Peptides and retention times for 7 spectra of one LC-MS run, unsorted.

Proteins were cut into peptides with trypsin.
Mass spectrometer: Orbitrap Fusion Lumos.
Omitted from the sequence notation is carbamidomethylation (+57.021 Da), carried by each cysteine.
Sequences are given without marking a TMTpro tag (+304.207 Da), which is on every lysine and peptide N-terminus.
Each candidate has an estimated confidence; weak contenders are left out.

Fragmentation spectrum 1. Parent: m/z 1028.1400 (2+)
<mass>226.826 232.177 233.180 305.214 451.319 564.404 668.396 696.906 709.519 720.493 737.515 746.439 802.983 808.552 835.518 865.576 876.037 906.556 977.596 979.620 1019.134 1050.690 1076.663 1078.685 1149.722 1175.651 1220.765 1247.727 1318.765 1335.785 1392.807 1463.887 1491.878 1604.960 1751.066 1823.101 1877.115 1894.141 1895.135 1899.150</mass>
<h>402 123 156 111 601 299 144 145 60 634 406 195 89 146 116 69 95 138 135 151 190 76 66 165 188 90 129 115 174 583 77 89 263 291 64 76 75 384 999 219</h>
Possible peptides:
1) KAGNVAADGVIK (99%)
What each peak is:
- tag ion, 305.21
- y1, 451.32
- y2, 564.40
- b8++, 668.40
- b9++, 696.91
- a1, 709.52
- y4, 720.49
- b1, 737.52
- b10++, 746.44
- b11++, 802.98
- b2, 808.55
- y5, 835.52
- b3, 865.58
- y6, 906.56
- y7, 977.60
- b4, 979.62
- parent-H2O++, 1019.13
- a5, 1050.69
- y8, 1076.66
- b5, 1078.69
- b6, 1149.72
- b7, 1220.77
- y10, 1247.73
- y11, 1318.77
- b8, 1335.79
- b9, 1392.81
- a10, 1463.89
- b10, 1491.88
- b11, 1604.96
Elution time: 53.3 minutes

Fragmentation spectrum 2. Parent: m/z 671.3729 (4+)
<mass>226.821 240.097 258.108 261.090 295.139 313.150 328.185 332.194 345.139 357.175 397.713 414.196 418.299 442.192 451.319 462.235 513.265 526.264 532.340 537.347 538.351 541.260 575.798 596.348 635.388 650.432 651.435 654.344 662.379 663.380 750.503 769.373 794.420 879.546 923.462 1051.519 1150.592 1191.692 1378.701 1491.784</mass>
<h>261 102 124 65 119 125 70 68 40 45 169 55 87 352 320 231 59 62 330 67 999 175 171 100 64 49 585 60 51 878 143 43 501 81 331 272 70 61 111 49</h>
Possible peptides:
1) INMMEQVLDIPSQEVISK (99%)
What each peak is:
- internal-EQ-H2O, 240.10
- internal-EQ, 258.11
- internal-ME, 261.09
- internal-PSQ-H2O, 295.14
- internal-PSQ, 313.15
- internal-VLD, 328.19
- internal-SQE, 345.14
- internal-EQV, 357.18
- b1, 418.30
- internal-PSQE, 442.19
- y1, 451.32
- b2, 532.34
- y2, 538.35
- internal-PSQEV, 541.26
- y8++, 596.35
- a3, 635.39
- y3, 651.44
- internal-PSQEVI, 654.34
- b3, 663.38
- y4, 750.50
- b4, 794.42
- y5, 879.55
- b5, 923.46
- b6, 1051.52
- b7, 1150.59
- y8, 1191.69
- b9, 1378.70
- b10, 1491.78
Elution time: 90.0 minutes

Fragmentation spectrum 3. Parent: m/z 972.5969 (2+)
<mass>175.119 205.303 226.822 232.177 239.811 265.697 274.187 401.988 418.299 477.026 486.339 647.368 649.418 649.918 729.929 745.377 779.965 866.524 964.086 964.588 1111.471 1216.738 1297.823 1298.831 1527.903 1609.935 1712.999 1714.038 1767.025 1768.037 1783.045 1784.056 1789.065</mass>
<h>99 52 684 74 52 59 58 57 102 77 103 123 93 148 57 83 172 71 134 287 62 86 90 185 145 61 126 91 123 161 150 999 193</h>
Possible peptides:
1) INDKHIEVIVR (99%)
What each peak is:
- y1, 175.12
- y2, 274.19
- b1, 418.30
- y4, 486.34
- b3, 647.37
- y8++, 649.42
- y8++ isotope, 649.92
- b7++, 729.93
- parent-NH3++, 964.09
- parent-NH3++ isotope, 964.59
- b5, 1216.74
- y8, 1297.82
Elution time: 57.1 minutes

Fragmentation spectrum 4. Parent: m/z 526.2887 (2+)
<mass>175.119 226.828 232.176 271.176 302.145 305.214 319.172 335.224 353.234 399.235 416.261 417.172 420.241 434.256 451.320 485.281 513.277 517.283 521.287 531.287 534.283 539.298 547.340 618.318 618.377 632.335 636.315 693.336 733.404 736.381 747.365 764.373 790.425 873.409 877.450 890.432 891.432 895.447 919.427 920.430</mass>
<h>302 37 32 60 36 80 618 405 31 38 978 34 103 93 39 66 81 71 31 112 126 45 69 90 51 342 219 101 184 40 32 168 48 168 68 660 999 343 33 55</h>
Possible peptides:
1) ELADGSR (95%)
What each peak is:
- y1, 175.12
- y3-NH3, 302.15
- tag ion, 305.21
- y3, 319.17
- y4-NH3, 417.17
- b1, 434.26
- parent-H2O++, 517.28
- b2, 547.34
- y6, 618.32
- b3, 618.38
- b4, 733.40
- b5, 790.43
- b6, 877.45
Elution time: 31.8 minutes

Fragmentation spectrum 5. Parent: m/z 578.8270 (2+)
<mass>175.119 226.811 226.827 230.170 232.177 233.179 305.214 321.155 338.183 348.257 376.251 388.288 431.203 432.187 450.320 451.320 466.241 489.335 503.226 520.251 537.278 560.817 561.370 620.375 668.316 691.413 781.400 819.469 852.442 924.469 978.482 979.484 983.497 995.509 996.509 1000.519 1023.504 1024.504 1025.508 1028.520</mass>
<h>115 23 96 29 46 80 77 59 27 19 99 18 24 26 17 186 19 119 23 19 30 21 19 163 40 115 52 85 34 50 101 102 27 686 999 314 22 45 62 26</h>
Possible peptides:
1) ALMAQYR (99%)
What each peak is:
- y1, 175.12
- tag ion, 305.21
- y2-NH3, 321.16
- y2, 338.18
- a1, 348.26
- b1, 376.25
- y3, 466.24
- b2, 489.34
- y4-NH3, 520.25
- y4, 537.28
- b3, 620.38
- y5, 668.32
- b4, 691.41
- y6, 781.40
- b5, 819.47
Elution time: 52.1 minutes

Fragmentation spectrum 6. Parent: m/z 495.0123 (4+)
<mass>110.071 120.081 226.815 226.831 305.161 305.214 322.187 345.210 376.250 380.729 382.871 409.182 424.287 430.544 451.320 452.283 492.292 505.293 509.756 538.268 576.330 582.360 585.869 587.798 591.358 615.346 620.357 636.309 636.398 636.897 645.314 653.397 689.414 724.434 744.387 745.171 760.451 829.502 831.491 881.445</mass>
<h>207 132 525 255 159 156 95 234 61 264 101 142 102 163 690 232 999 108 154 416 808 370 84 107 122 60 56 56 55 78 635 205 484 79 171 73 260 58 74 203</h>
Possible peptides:
1) FYEHHGVDPVGIFR (99%)
What each peak is:
- immonium H, 110.07
- immonium F, 120.08
- y2-NH3, 305.16
- tag ion, 305.21
- y2, 322.19
- internal-HGVD, 409.18
- a1, 424.29
- b8+++, 430.54
- b1, 452.28
- y4, 492.29
- b5++, 509.76
- b6++, 538.27
- b7++, 587.80
- y5, 591.36
- b2, 615.35
- b8-H2O++, 636.31
- b8++, 645.31
- b3, 744.39
- b4, 881.45
Probably mixed in: AEAIAAAMK [z=3] - y1 451.32, b2 505.29, b3 576.33, y2 582.36, y3 653.40, b4 689.41, y4 724.43, b5 760.45, b6 831.49
Elution time: 66.7 minutes

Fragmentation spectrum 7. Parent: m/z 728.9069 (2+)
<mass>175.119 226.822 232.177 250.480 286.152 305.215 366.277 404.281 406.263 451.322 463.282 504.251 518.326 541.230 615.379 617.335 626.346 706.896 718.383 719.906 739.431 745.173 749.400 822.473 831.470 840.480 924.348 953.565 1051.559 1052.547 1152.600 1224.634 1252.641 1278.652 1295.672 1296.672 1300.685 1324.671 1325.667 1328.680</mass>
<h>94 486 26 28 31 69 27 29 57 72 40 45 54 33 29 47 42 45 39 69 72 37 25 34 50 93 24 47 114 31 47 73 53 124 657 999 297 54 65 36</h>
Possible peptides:
1) TGYLTLGGSQR (99%)
What each peak is:
- y1, 175.12
- y2-NH3, 286.15
- tag ion, 305.22
- b1, 406.26
- b2, 463.28
- y5, 504.25
- y6, 617.34
- b3, 626.35
- y7, 718.38
- parent-H2O++, 719.91
- b4, 739.43
- b5-H2O, 822.47
- y8, 831.47
- b5, 840.48
- b6, 953.57
- y10, 1051.56
Elution time: 56.8 minutes